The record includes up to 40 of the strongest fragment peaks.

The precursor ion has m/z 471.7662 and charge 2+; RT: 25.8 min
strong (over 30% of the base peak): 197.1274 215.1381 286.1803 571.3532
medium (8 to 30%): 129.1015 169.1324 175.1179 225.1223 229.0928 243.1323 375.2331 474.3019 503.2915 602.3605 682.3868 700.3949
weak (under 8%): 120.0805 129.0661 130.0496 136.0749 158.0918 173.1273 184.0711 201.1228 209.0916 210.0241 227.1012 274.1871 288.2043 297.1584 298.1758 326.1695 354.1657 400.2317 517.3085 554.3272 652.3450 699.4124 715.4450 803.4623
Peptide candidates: {"ELEPVTVR": "very strong"}
Modifications: none | Formula: C41H71N11O14 | Matched intensity: 80% | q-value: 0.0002 | Organism: Caenorhabditis elegans | Precursor neutral mass: 941.518 Da
Interpreted peaks:
158.0918  y1-NH3
169.1324  internal PV-CO
173.1273  internal VT-CO
175.1179  y1
197.1274  internal PV
201.1228  internal VT
209.0916  internal EP-H2O
215.1381  a2
225.1223  b2-H2O
227.1012  internal EP
243.1323  b2
274.1871  y2
286.1803  y5^2
298.1758  internal PVT
326.1695  internal EPV
354.1657  b3-H2O
375.2331  y3
474.3019  y4
554.3272  y5-NH3
571.3532  y5
682.3868  y6-H2O
700.3949  y6

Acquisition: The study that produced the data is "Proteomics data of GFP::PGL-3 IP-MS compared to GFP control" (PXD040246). Source species: Caenorhabditis elegans. Experimental condition: material: embryos; treatment: heat stress (26 °C); extract: GFP-Trap immunoprecipitation. Proteins were subjected to digestion with trypsin. Recorded with HCD fragmentation (instrument: Orbitrap Exploris 480).